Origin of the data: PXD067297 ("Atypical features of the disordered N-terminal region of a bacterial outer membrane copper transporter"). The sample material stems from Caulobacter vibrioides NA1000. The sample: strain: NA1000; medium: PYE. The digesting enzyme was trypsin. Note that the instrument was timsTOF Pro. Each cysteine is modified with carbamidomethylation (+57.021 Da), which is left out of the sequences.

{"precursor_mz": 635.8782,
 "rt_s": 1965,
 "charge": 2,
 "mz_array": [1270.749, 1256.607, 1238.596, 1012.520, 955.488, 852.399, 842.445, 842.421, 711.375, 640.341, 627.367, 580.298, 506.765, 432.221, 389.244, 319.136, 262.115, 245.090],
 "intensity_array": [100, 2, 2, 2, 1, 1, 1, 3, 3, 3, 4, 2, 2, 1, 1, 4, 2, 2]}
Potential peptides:
1. RAEALIVETLR (prob. 60%)
2. another sequence or form (prob. 40%)
Precursor neutral mass: 1269.742 Da
Fragment matches:
* 389.244 = y3+
* 627.367 = precursor-NH3++
* 1270.749 = precursor+